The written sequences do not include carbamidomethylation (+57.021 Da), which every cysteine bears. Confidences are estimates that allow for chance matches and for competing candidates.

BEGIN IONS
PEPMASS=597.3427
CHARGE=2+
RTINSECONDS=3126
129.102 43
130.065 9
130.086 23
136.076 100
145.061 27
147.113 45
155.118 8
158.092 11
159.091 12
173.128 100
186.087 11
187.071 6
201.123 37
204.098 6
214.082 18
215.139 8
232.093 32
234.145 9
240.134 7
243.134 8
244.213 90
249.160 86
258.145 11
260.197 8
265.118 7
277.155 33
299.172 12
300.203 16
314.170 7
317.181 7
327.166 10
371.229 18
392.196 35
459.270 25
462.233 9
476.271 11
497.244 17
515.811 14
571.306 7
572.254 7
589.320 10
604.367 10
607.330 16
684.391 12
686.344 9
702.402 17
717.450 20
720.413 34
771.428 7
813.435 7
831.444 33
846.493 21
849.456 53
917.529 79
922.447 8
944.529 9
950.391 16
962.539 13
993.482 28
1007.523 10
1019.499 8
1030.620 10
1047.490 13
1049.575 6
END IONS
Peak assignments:
y1: 147.113
y2: 234.145
y4: 476.271
y5: 604.367
y6: 717.450
y7: 846.493
y8: 917.529
y8++: 459.270
y9: 1030.620
y9++: 515.811
b2: 277.155
y1-H2O: 129.102
y1-NH3: 130.086
a2: 249.160
internal LAE: 314.170
internal ELK: 371.229
immonium Y: 136.076
Likeliest peptide: YLAELKELSK (confidence 99%)
Modifications: none | Theoretical neutral mass: 1192.6703 Da | Precursor error: +0.4 ppm | Explained intensity: 40% | Neutral mass: 1192.671 Da | Order not fixed by the main ion series: E7-L8

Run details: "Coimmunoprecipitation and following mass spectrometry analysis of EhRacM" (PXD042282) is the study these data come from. Biological source: Entamoeba histolytica HM-1:IMSS. Digestion enzyme: trypsin. Instrument for these spectra: Orbitrap Fusion Lumos.